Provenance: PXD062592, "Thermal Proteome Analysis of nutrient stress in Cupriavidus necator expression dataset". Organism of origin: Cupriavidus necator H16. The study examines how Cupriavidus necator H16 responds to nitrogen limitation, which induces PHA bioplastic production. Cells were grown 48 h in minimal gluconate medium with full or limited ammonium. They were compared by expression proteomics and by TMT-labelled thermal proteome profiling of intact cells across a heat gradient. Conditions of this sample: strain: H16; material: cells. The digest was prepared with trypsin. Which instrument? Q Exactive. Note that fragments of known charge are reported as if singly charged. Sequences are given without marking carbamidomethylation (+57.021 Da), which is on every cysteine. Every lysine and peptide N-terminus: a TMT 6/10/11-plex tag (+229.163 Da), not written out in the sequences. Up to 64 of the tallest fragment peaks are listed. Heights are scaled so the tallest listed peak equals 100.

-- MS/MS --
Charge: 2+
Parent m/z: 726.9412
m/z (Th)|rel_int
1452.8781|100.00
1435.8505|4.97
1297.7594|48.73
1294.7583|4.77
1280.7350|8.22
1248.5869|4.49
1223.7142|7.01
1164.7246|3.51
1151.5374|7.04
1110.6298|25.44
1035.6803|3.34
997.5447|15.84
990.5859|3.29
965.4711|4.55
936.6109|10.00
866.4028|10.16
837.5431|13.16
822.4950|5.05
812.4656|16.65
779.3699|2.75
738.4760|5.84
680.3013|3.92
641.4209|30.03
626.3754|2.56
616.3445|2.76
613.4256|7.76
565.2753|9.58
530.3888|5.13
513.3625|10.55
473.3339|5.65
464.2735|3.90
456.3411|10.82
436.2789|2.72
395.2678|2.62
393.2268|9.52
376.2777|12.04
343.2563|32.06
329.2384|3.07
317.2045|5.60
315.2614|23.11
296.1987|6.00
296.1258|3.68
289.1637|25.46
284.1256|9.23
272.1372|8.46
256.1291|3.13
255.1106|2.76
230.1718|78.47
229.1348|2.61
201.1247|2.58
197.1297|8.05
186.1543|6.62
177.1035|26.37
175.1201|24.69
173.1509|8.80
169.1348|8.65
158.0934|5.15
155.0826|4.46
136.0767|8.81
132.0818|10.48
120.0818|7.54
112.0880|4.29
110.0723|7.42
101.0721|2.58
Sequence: ILGQPVVVENR (confidence 70%); alternatively LLGQPVVVENR (confidence 30%)
The I/L forms fit the peaks equally well.
Peak identities (best match): {"1452.88": "prec", "230.17": "whole tag", "343.26": "b1", "641.42": "b4", "289.16": "y2", "1110.63": "y10", "175.12": "y1", "315.26": "a1", "812.47": "y7", "997.54": "y9", "837.54": "b6", "456.34": "b2", "513.36": "b3", "936.61": "b7", "272.14": "y2-17", "613.43": "a4", "296.20": "internal PVV", "738.48": "b5", "158.09": "y1-17", "112.09": "imm R-17", "1164.72": "b9", "1035.68": "b8", "616.34": "y5", "395.27": "internal PVVV", "101.07": "imm Q"}